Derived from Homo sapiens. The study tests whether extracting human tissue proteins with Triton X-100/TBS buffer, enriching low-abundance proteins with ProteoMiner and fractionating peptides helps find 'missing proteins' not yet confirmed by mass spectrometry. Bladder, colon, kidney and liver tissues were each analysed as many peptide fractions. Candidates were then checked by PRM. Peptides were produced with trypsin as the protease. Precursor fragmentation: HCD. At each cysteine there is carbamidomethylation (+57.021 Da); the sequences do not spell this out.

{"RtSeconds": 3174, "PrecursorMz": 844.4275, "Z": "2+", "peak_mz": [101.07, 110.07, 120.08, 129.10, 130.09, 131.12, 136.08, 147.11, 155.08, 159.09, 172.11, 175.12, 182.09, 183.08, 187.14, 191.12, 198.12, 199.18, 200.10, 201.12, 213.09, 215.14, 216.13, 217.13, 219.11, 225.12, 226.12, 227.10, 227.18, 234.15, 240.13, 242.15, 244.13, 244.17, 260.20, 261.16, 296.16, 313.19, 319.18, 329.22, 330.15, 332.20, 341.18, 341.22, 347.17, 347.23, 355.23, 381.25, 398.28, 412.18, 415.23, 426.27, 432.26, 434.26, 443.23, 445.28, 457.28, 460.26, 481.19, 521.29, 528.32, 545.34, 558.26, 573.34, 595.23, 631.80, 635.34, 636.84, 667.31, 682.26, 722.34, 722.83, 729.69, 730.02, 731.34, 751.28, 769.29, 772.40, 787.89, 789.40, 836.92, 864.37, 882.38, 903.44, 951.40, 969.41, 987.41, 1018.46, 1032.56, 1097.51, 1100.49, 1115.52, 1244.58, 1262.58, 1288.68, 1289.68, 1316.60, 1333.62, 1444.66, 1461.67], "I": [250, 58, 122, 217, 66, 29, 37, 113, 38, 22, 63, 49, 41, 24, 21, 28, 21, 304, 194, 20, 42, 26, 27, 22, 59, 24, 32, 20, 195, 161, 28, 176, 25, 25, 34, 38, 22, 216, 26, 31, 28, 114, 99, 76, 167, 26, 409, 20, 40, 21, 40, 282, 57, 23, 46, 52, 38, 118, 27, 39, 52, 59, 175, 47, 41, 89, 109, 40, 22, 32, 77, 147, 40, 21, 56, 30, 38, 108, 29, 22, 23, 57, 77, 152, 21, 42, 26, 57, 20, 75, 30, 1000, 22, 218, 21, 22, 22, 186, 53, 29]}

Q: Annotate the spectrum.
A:
101.07 → imm. Q
110.07 → imm. H
120.08 → imm. F
129.10 → y1-H2O
130.09 → y1-NH3
147.11 → y1
172.11 → internal QA-CO
191.12 → internal AF-CO
199.18 → a2
200.10 → internal QA
201.12 → internal SI
213.09 → internal PD
216.13 → y2-H2O
219.11 → internal AF
227.18 → b2
234.15 → y2
242.15 → internal LQ
313.19 → internal LQA
329.22 → y3-H2O
347.17 → internal QAF
347.23 → y3
355.23 → b3
398.28 → a4
426.27 → b4
434.26 → y4
460.26 → internal LQAF
481.19 → internal PDMH
521.29 → y5
545.34 → a5
558.26 → y10 2+
573.34 → b5
595.23 → internal PDMHN
631.80 → y11 2+
635.34 → y6
667.31 → y12 2+
682.26 → internal PDMHNS
722.34 → y13-H2O 2+
722.83 → y13-NH3 2+
731.34 → y13 2+
772.40 → y7
787.89 → y14 2+
903.44 → y8
1018.46 → y9
1097.51 → y10-H2O
1115.52 → y10
1244.58 → y11-H2O
1262.58 → y11
1316.60 → y12-NH3
1333.62 → y12
1444.66 → y13-NH3
1461.67 → y13

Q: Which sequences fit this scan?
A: ILQAFPDMHNSSISK
Match probability: 0.99

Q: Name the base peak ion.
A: Ion y10 is the peak at m/z 1115.52: the last 10 residues (PDMHNSSISK), charge 1+.

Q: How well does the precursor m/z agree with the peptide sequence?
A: The mass error is +0.3 ppm, as the calculated m/z is 844.4272.

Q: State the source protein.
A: Transcription factor SOX-13 (SOX13, Q9UN79), residues 442 to 456.